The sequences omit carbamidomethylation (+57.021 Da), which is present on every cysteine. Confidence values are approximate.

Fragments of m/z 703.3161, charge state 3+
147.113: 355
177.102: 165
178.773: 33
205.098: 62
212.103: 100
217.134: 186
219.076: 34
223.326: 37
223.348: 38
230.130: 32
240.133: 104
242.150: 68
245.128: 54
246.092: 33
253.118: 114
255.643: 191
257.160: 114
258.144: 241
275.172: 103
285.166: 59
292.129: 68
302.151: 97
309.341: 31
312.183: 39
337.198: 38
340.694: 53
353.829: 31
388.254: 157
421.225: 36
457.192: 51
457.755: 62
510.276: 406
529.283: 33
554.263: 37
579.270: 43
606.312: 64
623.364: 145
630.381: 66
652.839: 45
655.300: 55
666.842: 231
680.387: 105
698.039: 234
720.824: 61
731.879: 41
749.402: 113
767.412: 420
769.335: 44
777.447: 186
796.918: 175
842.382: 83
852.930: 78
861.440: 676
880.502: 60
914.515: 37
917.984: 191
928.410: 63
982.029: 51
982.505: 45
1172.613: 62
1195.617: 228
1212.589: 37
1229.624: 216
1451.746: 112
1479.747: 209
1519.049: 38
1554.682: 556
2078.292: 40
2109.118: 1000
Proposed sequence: KAHSEKGGGDMPNMNPFGFS, strong
Mods: none; Chemical formula: C90H134N26O29S2; Monoisotopic mass: 2106.9251 Da; Precursor mass error: +0.6 ppm; Explained intensity: 11%; Cleavages seen: 5 of 19; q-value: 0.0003; Protein: Zinc finger C2H2 domain-containing protein (NVIE_029210, A0A060HL03); Position in protein: 37-56; Protein's organism: Nitrososphaera viennensis; Neutral mass: 2106.926 Da; Stretches of unproven order: K1-H3, S4-N13, P16-G18, F19-S20
Annotation: 1554.682: b15, 253.118: y2, 292.129: y3-18, 928.410: b18(2+), 720.824: b14(2+), 655.300: b13(2+), 769.335: b15-17(2+), 337.198: b3, 554.263: y5

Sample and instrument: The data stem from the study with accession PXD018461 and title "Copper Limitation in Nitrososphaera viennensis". The sample was obtained from Nitrososphaera viennensis EN76. The digesting enzyme was trypsin. Mass spectrometer: Q Exactive Plus. Fragments with a clear isotope pattern were recalculated as singly charged ions.